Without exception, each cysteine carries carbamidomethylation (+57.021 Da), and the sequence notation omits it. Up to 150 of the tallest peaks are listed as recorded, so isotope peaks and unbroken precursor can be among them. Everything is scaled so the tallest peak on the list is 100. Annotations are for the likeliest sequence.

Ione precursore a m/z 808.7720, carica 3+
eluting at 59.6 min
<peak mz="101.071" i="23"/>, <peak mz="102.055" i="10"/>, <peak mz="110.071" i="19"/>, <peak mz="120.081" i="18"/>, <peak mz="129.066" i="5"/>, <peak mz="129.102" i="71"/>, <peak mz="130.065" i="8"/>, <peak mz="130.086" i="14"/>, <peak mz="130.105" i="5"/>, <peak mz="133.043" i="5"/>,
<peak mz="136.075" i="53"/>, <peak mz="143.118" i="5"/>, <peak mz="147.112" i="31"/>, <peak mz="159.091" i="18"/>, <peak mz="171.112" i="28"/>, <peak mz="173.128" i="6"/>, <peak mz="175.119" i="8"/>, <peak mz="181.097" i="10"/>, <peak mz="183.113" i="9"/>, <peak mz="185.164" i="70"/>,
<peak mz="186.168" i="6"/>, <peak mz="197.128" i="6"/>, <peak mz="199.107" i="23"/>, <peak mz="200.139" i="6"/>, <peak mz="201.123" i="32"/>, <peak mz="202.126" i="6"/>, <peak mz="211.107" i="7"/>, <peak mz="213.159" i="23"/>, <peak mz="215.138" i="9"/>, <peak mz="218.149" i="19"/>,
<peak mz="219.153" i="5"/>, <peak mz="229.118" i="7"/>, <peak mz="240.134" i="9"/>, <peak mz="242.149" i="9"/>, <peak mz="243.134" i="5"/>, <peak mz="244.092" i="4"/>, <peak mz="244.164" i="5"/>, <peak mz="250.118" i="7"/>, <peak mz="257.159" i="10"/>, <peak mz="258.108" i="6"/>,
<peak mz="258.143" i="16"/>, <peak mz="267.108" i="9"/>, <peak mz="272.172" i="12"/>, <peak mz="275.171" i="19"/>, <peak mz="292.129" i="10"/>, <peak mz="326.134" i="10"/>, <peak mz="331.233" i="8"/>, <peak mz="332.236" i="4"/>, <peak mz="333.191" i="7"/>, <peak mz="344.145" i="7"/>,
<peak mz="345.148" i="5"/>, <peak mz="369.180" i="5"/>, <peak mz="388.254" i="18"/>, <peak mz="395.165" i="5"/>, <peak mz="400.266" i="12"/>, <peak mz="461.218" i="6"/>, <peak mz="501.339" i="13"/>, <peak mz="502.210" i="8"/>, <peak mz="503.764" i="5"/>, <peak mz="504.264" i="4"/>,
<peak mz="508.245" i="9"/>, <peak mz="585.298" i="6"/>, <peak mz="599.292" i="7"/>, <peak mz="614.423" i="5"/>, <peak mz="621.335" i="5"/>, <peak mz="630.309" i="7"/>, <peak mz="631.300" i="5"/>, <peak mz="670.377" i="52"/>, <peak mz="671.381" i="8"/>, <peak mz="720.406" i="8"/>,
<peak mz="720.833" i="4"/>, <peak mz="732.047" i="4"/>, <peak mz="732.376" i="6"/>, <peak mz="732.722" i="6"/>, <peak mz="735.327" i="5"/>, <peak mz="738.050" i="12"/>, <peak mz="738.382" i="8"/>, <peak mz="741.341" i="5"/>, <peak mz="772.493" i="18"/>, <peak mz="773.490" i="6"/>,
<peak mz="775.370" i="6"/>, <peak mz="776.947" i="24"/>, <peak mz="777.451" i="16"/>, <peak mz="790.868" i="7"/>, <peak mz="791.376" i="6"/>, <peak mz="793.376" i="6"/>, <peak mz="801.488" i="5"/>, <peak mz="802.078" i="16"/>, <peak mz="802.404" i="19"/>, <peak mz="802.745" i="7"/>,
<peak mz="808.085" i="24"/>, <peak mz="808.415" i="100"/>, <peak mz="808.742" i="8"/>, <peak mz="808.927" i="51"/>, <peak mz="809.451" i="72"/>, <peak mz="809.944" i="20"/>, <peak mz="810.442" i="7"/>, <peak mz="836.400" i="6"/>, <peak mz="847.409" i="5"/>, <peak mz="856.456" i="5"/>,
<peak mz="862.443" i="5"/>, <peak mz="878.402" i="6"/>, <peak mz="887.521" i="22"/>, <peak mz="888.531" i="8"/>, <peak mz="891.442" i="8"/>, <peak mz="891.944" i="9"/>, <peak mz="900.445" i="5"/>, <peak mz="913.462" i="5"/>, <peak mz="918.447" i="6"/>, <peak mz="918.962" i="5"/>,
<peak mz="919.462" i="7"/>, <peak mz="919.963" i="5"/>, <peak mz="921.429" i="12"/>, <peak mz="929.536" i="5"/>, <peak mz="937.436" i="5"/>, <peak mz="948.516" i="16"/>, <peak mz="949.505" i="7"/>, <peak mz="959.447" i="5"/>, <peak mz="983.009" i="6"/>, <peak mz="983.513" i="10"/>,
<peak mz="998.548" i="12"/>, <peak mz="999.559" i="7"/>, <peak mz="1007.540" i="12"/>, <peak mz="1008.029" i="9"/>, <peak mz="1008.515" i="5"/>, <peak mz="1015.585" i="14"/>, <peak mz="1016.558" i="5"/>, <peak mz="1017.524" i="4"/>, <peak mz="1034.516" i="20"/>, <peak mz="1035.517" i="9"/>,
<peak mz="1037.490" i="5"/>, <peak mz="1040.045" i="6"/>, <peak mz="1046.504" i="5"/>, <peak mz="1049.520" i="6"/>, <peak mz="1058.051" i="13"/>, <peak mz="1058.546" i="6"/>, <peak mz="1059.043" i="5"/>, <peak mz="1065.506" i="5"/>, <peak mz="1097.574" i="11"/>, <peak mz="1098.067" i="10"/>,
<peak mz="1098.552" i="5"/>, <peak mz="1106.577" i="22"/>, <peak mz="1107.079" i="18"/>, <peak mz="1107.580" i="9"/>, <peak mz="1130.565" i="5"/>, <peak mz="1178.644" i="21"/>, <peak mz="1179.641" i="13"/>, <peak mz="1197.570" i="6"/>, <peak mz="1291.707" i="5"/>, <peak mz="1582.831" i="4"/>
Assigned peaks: 147.11 y1 +K; 275.17 y2 +Q; 388.25 y3 +I; 501.34 y4 +L; 614.42 y5 +L; 772.49 y7 +GT; 887.52 y8 +D; 1015.59 y9 +Q; 1178.64 y10 +Y; 1582.83 y13 +YQI; 1058.05 y18++; 1106.58 y19++ +P; 738.05 y19+++; 213.16 b2 +VI; 129.10 y1-H2O; 130.09 y1-NH3; 257.16 y2-H2O; 258.14 y2-NH3; 998.55 y9-NH3; 1097.57 y19-H2O++; 185.16 a2; 502.21 internal-PTSSE; 630.31 internal-PTSSEK; 101.07 imm(Q); 102.06 imm(E); 136.08 imm(Y); 130.11 y1-H2O iso1; 186.17 a2 iso1; 738.38 y19+++ iso1; 773.49 y7 iso1; 888.53 y8 iso1; 999.56 y9-NH3 iso1; 1058.55 y18++ iso1; 1059.04 y18++ iso2; 1098.07 y19-H2O++ iso1; 1107.08 y19++ iso1; 1107.58 y19++ iso2; 1179.64 y10 iso1
Peptide: VIPTSSEKYQIYQDGTLLIQK
Estimated probability: 0.99
Formula: C110H178N26O35
Calculated monoisotopic mass: 2423.2948 Da
Precursor mass error: -0.3 ppm
Intensity explained: 35%
Source protein: Matrix-remodeling-associated protein 5 (MXRA5, Q9NR99)
Location: 2387-2407
Order not shown by the fragments: V1-I2, T4-K8, Y9-I11, G15-T16

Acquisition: Taxon: Homo sapiens. The sample: material: ejaculated spermatozoa. Peptides were generated by digestion with trypsin. The data were collected using HCD fragmentation.